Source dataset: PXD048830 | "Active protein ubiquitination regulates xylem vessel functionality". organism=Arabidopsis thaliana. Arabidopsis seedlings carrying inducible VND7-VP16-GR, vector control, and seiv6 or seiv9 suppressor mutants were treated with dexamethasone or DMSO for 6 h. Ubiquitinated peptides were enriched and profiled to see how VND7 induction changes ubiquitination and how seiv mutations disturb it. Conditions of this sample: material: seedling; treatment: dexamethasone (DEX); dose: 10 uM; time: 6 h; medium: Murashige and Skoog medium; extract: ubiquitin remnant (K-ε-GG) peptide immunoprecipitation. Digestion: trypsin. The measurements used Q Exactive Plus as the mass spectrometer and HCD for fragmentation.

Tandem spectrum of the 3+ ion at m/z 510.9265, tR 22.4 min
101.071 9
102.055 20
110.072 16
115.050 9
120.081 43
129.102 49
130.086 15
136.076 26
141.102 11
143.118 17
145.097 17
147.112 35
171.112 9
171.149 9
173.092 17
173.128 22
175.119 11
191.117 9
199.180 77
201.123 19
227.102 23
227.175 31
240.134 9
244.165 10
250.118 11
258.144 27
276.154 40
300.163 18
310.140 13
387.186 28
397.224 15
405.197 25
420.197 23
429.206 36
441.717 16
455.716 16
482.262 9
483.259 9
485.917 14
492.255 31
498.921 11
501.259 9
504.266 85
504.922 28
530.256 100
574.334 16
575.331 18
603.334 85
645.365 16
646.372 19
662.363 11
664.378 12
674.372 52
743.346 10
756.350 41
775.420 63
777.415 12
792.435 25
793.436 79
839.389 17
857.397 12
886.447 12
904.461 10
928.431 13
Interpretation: K(gg)GETPETAVVEEK (prob. 0.99)
PTMs: a diglycine remnant of ubiquitin on K1; Molecular formula: C64H107N17O26; Precursor mass error: +0.2 ppm; Intensity explained: 61%; Bond coverage: 11 of 12; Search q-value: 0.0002; From protein: Plasma membrane-associated cation-binding protein 1 (PCAP1, Q96262); Residues: 174-186; Protein's organism: Arabidopsis thaliana; Neutral mass: 1529.758 Da
Ion assignments:
102.055  immonium E
129.102  y1-H2O
130.086  y1-NH3
143.118  int(AV-CO)
145.097  int(TA-CO)
147.112  y1
171.112  int(AV)
173.092  int(TA)
227.102  int(PE)
258.144  y2-H2O
276.154  y2
300.163  b2
387.186  y3-H2O
405.197  y3
420.197  b7-H2O^2
429.206  b3
455.716  b8-H2O^2
492.255  y9-H2O^2
501.259  y9^2
504.266  y4
504.922  precursor-H2O^3
530.256  b4
603.334  y5
674.372  y6
756.350  b6
775.420  y7
839.389  b7-H2O
857.397  b7
886.447  y8-H2O
904.461  y8
928.431  b8